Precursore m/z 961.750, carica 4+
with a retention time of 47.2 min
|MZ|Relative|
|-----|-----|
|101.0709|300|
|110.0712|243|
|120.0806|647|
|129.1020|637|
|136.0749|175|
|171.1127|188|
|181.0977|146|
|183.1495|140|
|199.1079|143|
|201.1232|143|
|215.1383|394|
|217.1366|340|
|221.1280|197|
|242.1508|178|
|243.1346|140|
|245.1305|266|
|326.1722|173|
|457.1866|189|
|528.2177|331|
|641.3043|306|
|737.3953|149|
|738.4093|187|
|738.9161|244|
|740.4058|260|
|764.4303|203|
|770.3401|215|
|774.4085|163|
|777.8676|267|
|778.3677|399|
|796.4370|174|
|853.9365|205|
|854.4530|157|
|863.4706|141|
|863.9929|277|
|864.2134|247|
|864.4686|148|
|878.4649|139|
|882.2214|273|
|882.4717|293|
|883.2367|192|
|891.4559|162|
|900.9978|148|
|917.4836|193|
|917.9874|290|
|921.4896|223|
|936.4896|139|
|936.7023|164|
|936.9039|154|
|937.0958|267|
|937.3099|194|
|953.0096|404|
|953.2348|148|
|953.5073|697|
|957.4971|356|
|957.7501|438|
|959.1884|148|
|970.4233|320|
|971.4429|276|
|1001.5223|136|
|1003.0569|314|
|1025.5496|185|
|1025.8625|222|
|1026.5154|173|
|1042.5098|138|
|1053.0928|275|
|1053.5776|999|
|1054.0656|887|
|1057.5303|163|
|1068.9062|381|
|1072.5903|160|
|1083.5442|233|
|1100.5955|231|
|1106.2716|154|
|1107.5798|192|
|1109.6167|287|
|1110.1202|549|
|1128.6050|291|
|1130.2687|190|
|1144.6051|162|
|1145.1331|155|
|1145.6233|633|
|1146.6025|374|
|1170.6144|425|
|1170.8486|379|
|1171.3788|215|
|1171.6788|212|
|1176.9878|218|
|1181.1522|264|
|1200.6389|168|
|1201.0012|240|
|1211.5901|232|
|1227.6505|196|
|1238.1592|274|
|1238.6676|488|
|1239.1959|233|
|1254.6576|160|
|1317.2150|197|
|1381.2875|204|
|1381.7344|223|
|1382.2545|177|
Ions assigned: 101.07 is Q immonium | 110.07 is H immonium | 136.07 is Y immonium | 457.19 is b4 | 528.22 is b5 | 641.30 is b6 | 738.92 is y13^2 | 740.41 is y20^3 | 770.34 is b7 | 777.87 is b15^2 | 778.37 is b15^2 isotope | 796.44 is y14^2 | 853.94 is y15^2 | 878.46 is y25^3 | 917.99 is y16^2 | 953.51 is y17^2 | 957.50 is prec-NH3^4 | 957.75 is prec-NH3^4 isotope | 970.42 is b9 | 1003.06 is y18^2 | 1025.55 is y29^3 | 1053.58 is y19^2 | 1106.27 is y31^3 | 1110.12 is y20^2 | 1145.62 is y21^2 | 1181.15 is y22^2 | 1211.59 is b11 | 1238.16 is y23^2 | 1238.67 is y23^2 isotope | 1317.22 is y25^2
Assignment: STMHALEAEIQSANAAITVAKDDLN[Deamidated]YTRLTAPITGR - moderate
Observed mass: 3842.971 Da

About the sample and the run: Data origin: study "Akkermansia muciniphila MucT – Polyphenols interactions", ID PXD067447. Sample source (organism): Akkermansia muciniphila ATCC BAA-835. Protein cleavage by trypsin. The instrument was Orbitrap Exploris 480, and the fragmentation method was HCD.